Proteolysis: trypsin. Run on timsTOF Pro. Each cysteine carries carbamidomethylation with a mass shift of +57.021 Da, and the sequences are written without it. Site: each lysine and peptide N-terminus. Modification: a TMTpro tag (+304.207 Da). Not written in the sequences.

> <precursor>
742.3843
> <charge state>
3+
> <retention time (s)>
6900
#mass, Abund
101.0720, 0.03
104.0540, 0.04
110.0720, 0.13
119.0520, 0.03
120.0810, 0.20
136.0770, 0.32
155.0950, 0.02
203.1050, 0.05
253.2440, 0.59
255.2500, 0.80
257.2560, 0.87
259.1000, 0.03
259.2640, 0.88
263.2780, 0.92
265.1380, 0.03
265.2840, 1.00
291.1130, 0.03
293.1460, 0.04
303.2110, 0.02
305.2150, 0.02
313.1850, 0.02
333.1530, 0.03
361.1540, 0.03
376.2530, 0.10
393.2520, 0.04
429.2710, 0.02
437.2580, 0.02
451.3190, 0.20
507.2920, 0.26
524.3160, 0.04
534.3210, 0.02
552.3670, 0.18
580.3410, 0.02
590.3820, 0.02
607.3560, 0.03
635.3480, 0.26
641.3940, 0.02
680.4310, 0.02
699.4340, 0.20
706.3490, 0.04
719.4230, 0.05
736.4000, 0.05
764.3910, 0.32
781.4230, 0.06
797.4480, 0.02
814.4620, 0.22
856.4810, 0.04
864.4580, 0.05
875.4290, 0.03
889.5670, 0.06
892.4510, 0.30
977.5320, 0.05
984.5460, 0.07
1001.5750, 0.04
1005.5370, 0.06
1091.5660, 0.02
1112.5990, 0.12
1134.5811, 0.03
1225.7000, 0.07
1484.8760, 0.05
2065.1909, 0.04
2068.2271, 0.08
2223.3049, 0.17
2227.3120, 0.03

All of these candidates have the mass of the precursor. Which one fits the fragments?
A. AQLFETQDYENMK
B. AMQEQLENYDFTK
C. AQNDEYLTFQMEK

B, that is, AMQEQLENYDFTK. The counts of b and y ions that match are 2 for A, 13 for B and 2 for C.

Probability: 99%
Ions assigned: 451.3190 -> y_1, 552.3670 -> y_2, 699.4340 -> y_3, 814.4620 -> y_4, 977.5320 -> y_5, 1091.5660 -> y_6, 376.2530 -> b_1, 507.2920 -> b_2, 635.3480 -> b_3, 764.3910 -> b_4, 892.4510 -> b_5, 1005.5370 -> b_6, 1134.5811 -> b_7, 875.4290 -> b_5-NH3, 607.3560 -> a_3, 736.4000 -> a_4, 864.4580 -> a_5, 101.0720 -> Q immonium, 104.0540 -> M immonium, 120.0810 -> F immonium, 136.0770 -> Y immonium, 305.2150 -> cleaved tag
Probable co-eluting peptide: TLAEHQQLIPLVEK (3+), giving 590.3820 -> b_3, 719.4230 -> b_4, 856.4810 -> b_5, 889.5670 -> y_5, 984.5460 -> b_6, 1112.5990 -> b_7